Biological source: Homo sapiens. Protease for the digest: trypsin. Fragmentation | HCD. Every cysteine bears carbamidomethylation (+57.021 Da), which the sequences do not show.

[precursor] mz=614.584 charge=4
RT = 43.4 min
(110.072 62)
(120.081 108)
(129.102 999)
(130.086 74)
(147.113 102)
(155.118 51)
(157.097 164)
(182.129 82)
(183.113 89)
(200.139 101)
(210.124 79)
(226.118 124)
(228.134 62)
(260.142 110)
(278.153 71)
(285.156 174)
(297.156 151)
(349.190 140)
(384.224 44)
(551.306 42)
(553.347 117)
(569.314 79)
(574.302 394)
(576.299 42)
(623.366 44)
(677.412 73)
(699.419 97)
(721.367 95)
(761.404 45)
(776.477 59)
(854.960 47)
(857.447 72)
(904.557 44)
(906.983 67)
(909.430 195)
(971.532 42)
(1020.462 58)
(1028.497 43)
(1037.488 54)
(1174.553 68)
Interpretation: GVQVMKVGKLQLHQGMFPQAMK
Confidence in the match: 99%
Elemental formula: C109H183N31O27S3 | Monoisotopic mass: 2454.3062 Da | Matched intensity: 76% | Bonds covered: 13 of 21 | Organism: Homo sapiens
Peak labels:
imm(H): 110.072
imm(F): 120.081
a2: 129.102
y1-NH3: 130.086
y1: 147.113
b2: 157.097
internal-VQ-CO: 200.139
internal-PQ: 226.118
internal-VQ: 228.134
y2-H2O: 260.142
y2: 278.153
b3: 285.156
internal-PQA: 297.156
y3: 349.190
b4: 384.224
y5: 574.302
y6: 721.367
y15++: 857.447
y16++: 906.983
y8: 909.430
y9-NH3: 1020.462
y9: 1037.488
y10: 1174.553